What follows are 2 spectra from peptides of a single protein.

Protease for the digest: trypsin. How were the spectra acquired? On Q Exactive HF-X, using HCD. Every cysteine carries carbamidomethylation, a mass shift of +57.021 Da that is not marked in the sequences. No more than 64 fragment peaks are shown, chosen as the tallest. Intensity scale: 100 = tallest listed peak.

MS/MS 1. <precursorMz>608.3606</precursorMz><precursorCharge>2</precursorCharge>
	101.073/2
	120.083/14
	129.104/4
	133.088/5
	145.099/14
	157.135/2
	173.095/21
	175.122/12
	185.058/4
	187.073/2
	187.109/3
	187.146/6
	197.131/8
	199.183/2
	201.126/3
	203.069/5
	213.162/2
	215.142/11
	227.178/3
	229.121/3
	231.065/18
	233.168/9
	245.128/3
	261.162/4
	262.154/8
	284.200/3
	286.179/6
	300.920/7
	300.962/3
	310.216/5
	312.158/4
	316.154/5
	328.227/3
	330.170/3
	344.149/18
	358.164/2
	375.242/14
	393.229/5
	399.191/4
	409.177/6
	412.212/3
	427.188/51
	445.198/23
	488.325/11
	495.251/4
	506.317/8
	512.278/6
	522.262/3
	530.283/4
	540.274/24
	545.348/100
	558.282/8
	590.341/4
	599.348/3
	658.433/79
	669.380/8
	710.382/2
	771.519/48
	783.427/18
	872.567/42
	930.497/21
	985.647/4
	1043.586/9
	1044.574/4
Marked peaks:
y(1)+ +R 175.122
y(2)+ +S 262.154
y(3)+ +I 375.242
y(4)+ +I 488.325
y(5)+ +G 545.348
y(6)+ +I 658.433
y(7)+ +L 771.519
y(8)+ +T 872.567
y(9)+ +L 985.647
b(2)+ +DD 231.065
b(3)+ +L 344.149
b(4)+ +T 445.198
b(5)+ +L 558.282
y(2)-NH3+ 245.128
b(4)-H2O+ 427.188
b(5)-H2O+ 540.274
b(7)-H2O+ 710.382
a(2)+ 203.069
a(3)+ 316.154
prec-H2O++ 599.348
internal-LT-CO 187.146
internal-LT-H2O 197.131
internal-LI-CO 199.183
internal-IS 201.126
internal-LT 215.142
internal-LI 227.178
internal-DL 229.121
internal-LIG 284.200
internal-LTL-H2O 310.216
internal-DLT-H2O 312.158
internal-LTL 328.227
internal-DLT 330.170
Putative IDs:
* DDLTLIGIISR: very high

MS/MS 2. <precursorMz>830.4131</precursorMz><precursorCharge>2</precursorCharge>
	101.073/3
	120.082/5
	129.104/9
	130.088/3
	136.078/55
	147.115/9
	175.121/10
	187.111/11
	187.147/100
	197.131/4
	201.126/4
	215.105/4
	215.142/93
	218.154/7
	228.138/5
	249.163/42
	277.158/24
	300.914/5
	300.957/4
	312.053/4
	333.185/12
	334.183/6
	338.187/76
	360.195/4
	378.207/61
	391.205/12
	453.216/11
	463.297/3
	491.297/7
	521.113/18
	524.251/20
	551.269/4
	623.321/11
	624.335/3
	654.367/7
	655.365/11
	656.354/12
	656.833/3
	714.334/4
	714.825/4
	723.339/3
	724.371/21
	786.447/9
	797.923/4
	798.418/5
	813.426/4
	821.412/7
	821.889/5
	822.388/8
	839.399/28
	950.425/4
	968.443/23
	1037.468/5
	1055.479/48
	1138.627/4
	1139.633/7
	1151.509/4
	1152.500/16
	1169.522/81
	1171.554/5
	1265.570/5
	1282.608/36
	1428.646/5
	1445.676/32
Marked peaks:
y(1)+ +R 175.121
y(2)+ +Y 338.187
y(3)+ +D 453.216
y(4)+ +A 524.251
y(5)+ +V 623.321
y(6)+ +T 724.371
y(7)+ +D 839.399
y(8)+ +E 968.443
y(9)+ +S 1055.479
y(10)+ +N 1169.522
y(11)+ +L 1282.608
y(12)+ +Y 1445.676
y(12)++ 723.339
b(2)+ +TI 215.142
b(3)+ +Y 378.207
b(4)+ +L 491.297
b(7)+ +NSE 821.412
y(8)-H2O+ 950.425
y(9)-H2O+ 1037.468
y(10)-H2O+ 1151.509
y(10)-NH3+ 1152.500
y(11)-NH3+ 1265.570
y(12)-NH3+ 1428.646
y(12)-H2O++ 714.334
y(12)-NH3++ 714.825
b(2)-H2O+ 197.131
b(3)-H2O+ 360.195
a(2)+ 187.147
a(4)+ 463.297
prec-NH3++ 821.889
internal-TV 201.126
internal-LN 228.138
internal-IY-CO 249.163
internal-IY 277.158
internal-YLN 391.205
Y immonium 136.078
prec-NH3++ 13C 822.388
Putative IDs:
* TIYLNSEDTVADYR: high

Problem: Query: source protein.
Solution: DRTGG domain-containing protein (CKN69_12340, A0A2R8A1G5, Carnobacterium divergens).

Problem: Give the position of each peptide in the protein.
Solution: TIYLNSEDTVADYR (201-214), DDLTLIGIISR (289-299).

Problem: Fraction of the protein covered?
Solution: 25 of 443 residues (6%).